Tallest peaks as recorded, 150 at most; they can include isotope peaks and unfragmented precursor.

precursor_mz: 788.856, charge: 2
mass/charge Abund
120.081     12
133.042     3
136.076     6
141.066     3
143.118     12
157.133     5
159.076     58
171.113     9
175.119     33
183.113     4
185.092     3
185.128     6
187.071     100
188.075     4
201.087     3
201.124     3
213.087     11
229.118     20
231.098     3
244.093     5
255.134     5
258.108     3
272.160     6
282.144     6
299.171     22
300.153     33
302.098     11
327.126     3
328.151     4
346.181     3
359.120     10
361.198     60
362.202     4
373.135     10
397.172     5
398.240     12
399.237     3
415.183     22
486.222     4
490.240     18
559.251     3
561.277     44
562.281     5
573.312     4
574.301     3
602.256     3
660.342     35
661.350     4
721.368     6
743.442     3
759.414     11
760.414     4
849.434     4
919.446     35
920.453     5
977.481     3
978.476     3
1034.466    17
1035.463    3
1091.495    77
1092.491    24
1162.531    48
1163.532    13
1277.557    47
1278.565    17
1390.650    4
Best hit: DALDAGDC[Carbamidomethyl]VVAEWR, 99%
Modifications: carbamidomethylation on C8; Matched intensity: 84%; Cleavages seen: 12 of 13; Source protein: 2-oxoglutarate dehydrogenase E1 component (sucA, P0AFG5); Residues: 511-524; Protein's organism: Escherichia coli; Observed mass: 1575.697 Da; Order not shown by the fragments: D1-A2
Assignments:
| m/z | ion |
|---|---|
| 175.119 | y1 |
| 361.198 | y2 |
| 490.240 | y3 |
| 561.277 | y4 |
| 660.342 | y5 |
| 759.414 | y6 |
| 919.446 | y7 |
| 1034.466 | y8 |
| 1091.495 | y9 |
| 1162.531 | y10 |
| 1277.557 | y11 |
| 1390.650 | y12 |
| 187.071 | b2 |
| 300.153 | b3 |
| 415.183 | b4 |
| 486.222 | b5 |
| 282.144 | b3-H2O |
| 397.172 | b4-H2O |
| 159.076 | a2 |
| 272.160 | a3 |
| 143.118 | internal VA-CO |
| 157.133 | internal AL-CO |
| 171.113 | internal VA |
| 185.128 | internal AL |
| 201.087 | internal AE |
| 201.124 | internal LD-CO |
| 229.118 | internal LD |
| 244.093 | internal DAG |
| 359.120 | internal DAGD |
| 133.042 | immonium C(cam) |
| 188.075 | b2+i |
| 362.202 | y2+i |
| 562.281 | y4+i |
| 661.350 | y5+i |
| 760.414 | y6+i |
| 920.453 | y7+i |
| 1035.463 | y8+i |
| 1092.491 | y9+i |
| 1163.532 | y10+i |
| 1278.565 | y11+i |

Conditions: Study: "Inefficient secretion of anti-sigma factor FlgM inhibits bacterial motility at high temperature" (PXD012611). Material from Escherichia coli was analysed. Sample details: run type: fraction series; material: cells; pool: peptides of all growth temperatures (37°C and 42°C); extract: high pH reversed-phase peptide fraction. Cleavage enzyme: trypsin. Note that the instrument was Q Exactive.